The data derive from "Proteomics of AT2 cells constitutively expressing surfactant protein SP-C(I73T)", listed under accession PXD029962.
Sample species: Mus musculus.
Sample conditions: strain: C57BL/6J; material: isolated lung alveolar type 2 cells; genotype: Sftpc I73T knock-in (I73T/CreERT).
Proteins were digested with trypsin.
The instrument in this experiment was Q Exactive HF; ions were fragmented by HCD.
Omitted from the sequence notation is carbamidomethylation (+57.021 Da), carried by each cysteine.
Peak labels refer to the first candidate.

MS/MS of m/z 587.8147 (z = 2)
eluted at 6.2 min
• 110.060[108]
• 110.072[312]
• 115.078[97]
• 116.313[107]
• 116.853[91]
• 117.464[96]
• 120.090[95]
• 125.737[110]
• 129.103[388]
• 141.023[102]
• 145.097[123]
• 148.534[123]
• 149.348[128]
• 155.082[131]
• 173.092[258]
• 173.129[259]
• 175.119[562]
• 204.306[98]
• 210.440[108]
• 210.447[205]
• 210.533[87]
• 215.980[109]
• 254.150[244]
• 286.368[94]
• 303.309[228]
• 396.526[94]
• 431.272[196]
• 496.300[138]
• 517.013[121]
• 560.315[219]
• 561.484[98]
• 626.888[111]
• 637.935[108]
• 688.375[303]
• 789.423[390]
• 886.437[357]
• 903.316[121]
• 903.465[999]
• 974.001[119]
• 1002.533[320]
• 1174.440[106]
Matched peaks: {"175.119": "y1 +R", "431.272": "y3 +QK", "560.315": "y4 +E", "688.375": "y5 +Q", "789.423": "y6 +T", "903.465": "y7 +N", "1002.533": "y8 +V", "173.092": "b2 +AT", "886.437": "y7-NH3", "155.082": "b2-H2O", "254.150": "b3-H2O", "145.097": "a2"}
Top hit: ATVNTQEQKR
Assignment confidence: 0.99
Also possible: none close
Calculated monoisotopic mass: 1173.6102 Da
Explained intensity: 51%
Backbone bonds with an ion: 7 of 9
Protein match: Dual specificity mitogen-activated protein kinase kinase 3 (Map2k3, O09110)